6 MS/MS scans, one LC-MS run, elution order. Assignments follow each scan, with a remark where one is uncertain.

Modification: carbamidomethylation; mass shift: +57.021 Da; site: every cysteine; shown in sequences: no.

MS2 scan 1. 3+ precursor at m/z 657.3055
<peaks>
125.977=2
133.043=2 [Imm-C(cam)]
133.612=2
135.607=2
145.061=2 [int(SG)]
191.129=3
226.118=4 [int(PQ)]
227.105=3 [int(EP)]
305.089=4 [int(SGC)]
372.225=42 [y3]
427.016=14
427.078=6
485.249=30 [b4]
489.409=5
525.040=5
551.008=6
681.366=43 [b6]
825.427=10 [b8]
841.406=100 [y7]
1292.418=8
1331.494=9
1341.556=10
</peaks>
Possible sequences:
#1 RAQEPVSGCGSPEQDPQK: fairly high, 90%
Backbone bonds with an ion: 5 of 17
Protein's organism: Homo sapiens

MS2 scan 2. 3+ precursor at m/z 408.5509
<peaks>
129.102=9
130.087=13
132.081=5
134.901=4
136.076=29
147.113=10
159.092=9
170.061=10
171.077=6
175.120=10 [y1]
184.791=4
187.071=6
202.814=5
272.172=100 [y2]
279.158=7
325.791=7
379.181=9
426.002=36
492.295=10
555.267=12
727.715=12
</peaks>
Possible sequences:
#1 NGVPLDLQDPR: low, 60%

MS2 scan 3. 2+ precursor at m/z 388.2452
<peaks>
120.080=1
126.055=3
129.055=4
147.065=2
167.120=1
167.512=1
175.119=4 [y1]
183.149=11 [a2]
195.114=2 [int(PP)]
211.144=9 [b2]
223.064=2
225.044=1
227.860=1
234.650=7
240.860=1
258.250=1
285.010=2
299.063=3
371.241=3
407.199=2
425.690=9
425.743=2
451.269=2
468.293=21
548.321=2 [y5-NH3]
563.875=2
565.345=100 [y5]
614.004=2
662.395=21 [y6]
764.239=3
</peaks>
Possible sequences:
#1 LPVPPPR: very low, 35%
#2 IPVPPPR: very low, 35%
#3 LPPVPPR: very low, 5%

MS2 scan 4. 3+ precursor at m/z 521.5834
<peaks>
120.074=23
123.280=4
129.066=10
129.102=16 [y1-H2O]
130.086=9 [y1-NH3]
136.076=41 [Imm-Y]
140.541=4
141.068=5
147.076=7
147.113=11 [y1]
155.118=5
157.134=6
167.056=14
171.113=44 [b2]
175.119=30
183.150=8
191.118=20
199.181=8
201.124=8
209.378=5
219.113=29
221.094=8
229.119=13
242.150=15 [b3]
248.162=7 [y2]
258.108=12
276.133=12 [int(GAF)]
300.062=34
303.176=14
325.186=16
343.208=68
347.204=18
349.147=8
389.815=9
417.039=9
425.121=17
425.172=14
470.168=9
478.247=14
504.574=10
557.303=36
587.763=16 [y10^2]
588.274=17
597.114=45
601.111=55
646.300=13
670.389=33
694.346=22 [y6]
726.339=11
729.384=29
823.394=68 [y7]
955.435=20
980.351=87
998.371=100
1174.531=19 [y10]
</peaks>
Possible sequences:
#1 IGAFGYMECSAKTK: high, 99%
Backbone bonds with an ion: 7 of 13

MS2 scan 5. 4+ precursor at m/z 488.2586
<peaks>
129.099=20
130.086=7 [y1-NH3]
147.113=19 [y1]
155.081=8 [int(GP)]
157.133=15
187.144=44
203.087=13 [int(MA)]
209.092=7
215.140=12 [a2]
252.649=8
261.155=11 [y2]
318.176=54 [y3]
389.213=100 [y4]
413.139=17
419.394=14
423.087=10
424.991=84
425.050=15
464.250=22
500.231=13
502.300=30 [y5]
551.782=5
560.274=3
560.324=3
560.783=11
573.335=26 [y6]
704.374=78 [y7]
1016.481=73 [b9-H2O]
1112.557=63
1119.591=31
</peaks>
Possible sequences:
#1 ELKEHGPENIVMAIAGNK: fairly high, 90%
Backbone bonds with an ion: 7 of 17

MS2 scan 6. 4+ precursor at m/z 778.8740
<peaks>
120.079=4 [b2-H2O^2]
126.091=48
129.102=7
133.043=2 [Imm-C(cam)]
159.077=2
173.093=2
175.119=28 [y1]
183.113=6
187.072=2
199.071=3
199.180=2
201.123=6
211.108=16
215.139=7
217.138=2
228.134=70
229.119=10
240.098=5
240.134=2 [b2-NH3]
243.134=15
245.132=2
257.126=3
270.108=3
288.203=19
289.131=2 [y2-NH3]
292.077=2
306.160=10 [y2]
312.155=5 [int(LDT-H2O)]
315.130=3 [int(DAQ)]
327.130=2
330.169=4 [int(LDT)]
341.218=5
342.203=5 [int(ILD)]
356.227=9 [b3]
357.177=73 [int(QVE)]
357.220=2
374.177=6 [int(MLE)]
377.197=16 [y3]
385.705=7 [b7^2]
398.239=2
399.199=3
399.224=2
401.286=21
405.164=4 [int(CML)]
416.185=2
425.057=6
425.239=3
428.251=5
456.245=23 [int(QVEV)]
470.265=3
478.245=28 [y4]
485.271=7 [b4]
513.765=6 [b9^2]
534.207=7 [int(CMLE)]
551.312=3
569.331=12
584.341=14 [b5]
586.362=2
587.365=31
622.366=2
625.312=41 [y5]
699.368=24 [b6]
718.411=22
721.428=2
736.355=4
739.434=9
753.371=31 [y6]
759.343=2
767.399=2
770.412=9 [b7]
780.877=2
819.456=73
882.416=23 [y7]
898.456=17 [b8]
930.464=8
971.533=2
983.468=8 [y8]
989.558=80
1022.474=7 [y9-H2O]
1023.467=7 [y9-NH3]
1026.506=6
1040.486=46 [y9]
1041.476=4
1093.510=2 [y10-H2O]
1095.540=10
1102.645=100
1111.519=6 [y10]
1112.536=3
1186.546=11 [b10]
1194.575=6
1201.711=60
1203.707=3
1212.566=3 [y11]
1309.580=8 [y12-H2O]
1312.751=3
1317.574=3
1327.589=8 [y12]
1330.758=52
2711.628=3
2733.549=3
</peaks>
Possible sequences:
#1 KQVEVDAQQCMLEILDTAGTEQFTAMR: high, 99%
Backbone bonds with an ion: 20 of 26
Protein's organism: Homo sapiens

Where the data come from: The study covers Homo sapiens and Mus musculus. Peptides were generated by digestion with trypsin. The data come from Q Exactive.